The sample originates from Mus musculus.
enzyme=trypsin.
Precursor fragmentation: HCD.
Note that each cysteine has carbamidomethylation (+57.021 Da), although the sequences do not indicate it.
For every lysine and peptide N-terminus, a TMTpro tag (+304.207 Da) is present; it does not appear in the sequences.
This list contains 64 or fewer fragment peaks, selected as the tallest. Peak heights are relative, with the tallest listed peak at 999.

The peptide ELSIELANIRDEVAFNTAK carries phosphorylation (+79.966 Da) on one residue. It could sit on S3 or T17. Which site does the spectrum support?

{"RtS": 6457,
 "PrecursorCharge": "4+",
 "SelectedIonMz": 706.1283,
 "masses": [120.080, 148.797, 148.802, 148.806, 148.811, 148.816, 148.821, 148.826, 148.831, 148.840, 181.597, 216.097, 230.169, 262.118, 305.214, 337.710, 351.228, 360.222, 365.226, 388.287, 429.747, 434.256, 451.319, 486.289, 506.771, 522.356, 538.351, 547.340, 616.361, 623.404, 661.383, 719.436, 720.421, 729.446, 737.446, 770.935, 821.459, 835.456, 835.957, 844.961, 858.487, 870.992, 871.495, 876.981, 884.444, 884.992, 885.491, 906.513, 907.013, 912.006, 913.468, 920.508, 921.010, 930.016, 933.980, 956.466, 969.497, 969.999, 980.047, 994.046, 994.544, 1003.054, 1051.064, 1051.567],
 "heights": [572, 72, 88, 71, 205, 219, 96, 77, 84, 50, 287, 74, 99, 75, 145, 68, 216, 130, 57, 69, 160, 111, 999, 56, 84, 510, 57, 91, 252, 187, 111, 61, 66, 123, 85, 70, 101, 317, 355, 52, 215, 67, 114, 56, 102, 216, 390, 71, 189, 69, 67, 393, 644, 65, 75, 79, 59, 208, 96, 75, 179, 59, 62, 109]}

The modification is located at S3, i.e. ELS[Phospho]IELANIRDEVAFNTAK. Compatible with y_3 at 623.404, y_4 at 737.446 and b_12²⁺ at 884.444: S3. Not compatible: T17.

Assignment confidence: confident, 99%
Assigned peaks: Imm-F at 120.08 | int. NT at 216.10 | int. FN at 262.12 | whole tag at 305.21 | y_4-H2O²⁺ at 360.22 | b_1 at 434.26 | y_1 at 451.32 | y_2 at 522.36 | b_2 at 547.34 | b_3-H3PO4 at 616.36 | y_3 at 623.40 | y_4-H2O at 719.44 | y_4-NH3 at 720.42 | b_4-H3PO4 at 729.45 | y_4 at 737.45 | b_11-H3PO4²⁺ at 770.94 | b_12-H3PO4²⁺ at 835.46 | b_12-H3PO4²⁺ 13C at 835.96 | b_5-H3PO4 at 858.49 | y_13²⁺ at 876.98 | b_12²⁺ at 884.44 | b_13-H3PO4²⁺ at 884.99 | b_13-H3PO4²⁺ 13C at 885.49 | b_14-H3PO4²⁺ at 920.51 | b_14-H3PO4²⁺ 13C at 921.01 | b_13²⁺ at 933.98 | b_5 at 956.47 | b_14²⁺ at 969.50 | b_15-H3PO4²⁺ at 994.05 | b_16-H3PO4²⁺ at 1051.06 | b_16-H3PO4²⁺ 13C at 1051.57